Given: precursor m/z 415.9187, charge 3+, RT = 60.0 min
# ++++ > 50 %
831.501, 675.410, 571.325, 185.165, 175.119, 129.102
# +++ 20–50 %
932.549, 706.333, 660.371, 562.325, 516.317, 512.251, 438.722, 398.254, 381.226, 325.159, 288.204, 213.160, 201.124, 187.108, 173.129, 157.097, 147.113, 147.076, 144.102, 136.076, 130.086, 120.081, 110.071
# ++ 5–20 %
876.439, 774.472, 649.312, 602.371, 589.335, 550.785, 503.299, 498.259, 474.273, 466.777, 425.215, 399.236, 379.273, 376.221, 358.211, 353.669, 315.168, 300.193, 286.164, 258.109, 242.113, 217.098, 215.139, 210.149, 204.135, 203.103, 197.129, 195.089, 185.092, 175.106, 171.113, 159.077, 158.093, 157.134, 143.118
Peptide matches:
1) LVTTGVLK[+58.0055]QTK 75%
Measured neutral mass: 1244.734 Da
Peak assignments: 129.10 = y1-H2O+; 130.09 = y1-NH3+; 147.11 = y1+; 185.17 = a2+; 213.16 = b2+; 358.21 = y3-H2O+; 376.22 = y3+; 466.78 = y8++; 562.33 = y4+; 675.41 = y5+; 774.47 = y6+; 831.50 = y7+; 932.55 = y8+

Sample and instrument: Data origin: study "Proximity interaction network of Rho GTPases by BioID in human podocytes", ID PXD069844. Taxonomy: Homo sapiens. The sample: material: immortalized podocytes, streptavidin pulldown; treatment: BioID bait Cdc42; genotype: wild type. The digest was prepared with trypsin. Instrument used: Orbitrap Fusion.